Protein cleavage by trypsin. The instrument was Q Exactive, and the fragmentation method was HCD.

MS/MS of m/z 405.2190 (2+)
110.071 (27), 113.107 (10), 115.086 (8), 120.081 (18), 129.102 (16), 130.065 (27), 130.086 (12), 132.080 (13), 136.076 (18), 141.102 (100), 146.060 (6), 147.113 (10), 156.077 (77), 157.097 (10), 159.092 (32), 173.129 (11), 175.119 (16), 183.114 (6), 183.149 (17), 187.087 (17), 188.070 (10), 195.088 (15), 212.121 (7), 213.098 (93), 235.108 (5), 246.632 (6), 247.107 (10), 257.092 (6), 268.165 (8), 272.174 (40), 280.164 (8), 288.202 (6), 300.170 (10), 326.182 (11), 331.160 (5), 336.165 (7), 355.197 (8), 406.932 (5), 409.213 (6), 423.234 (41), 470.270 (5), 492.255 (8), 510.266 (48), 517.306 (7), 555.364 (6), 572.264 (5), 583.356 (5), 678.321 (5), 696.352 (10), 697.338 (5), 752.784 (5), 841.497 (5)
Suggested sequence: IWSPIGH
Chance of being right: 99%
Modified residues: none
Theoretical neutral mass: 808.4232 Da
Precursor error: +0.3 ppm
Share of listed intensity explained: 51%
Bond coverage: 6 of 6
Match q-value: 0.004
Neutral mass: 808.423 Da
Cleavage: one end was not made by the enzyme
Residues whose order the peaks leave open: none
Peaks accounted for:
  110.07 H immonium
  156.08 y1
  159.09 W immonium
  195.09 y2-H2O
  212.12 y4^2+
  213.10 y2
  246.63 y5-H2O^2+
  268.17 internal PIG
  272.17 a2
  300.17 b2
  326.18 y3
  355.20 internal SPIG
  423.23 y4
  492.26 y5-H2O
  510.27 y5
  696.35 y6